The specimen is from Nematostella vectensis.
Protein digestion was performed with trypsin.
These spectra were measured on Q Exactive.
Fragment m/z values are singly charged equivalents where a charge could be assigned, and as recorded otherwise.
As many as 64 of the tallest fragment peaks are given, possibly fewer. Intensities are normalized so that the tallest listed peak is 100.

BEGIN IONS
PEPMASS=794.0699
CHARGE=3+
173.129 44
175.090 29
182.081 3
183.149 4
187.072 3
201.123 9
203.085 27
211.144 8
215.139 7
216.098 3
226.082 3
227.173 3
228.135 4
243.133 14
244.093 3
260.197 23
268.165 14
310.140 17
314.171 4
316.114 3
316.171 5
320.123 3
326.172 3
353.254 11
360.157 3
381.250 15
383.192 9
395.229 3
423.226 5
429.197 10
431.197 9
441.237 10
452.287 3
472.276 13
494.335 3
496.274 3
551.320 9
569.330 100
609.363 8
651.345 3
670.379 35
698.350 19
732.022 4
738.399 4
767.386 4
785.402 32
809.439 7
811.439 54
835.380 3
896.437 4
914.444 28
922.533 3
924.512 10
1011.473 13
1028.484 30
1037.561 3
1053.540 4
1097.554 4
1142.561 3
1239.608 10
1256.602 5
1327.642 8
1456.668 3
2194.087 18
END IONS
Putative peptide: AMLDPLGILEADLNEDTPPDLK [99%]
Molecular formula: C104H170N24O37S | Theoretical neutral mass: 2379.1879 Da | Error: -0.0 ppm | Backbone bonds with an ion: 16 of 21 | Taxon: Nematostella vectensis | Precursor neutral mass: 2379.188 Da
Ions assigned:
569.330: y_5
811.439: b_8
670.379: y_6
785.402: y_7
1028.484: y_9
175.090: a_2
914.444: y_8
203.085: b_2
260.197: y_2
698.350: b_7
310.140: internal PPD
381.250: internal PLGI
243.133: internal LE
268.165: internal PLG
472.276: y_4
1011.473: y_9-NH3
1239.608: b_12
429.197: internal LEAD
924.512: b_9
551.320: y_5-H2O
383.192: internal DPLG
431.197: b_4
1327.642: y_12
211.144: internal PL
215.139: internal LE-CO
1256.602: y_11
423.226: internal PPDL
316.171: b_3
314.171: internal LEA
896.437: y_8-H2O
767.386: y_7-H2O
183.149: internal PL-CO
228.135: internal LN
216.098: internal NE-CO
316.114: internal EAD
360.157: internal MLD
244.093: internal NE
326.172: internal LDP
187.072: internal AD
226.082: internal NE-H2O
227.173: internal IL
494.335: internal PLGIL
1456.668: y_13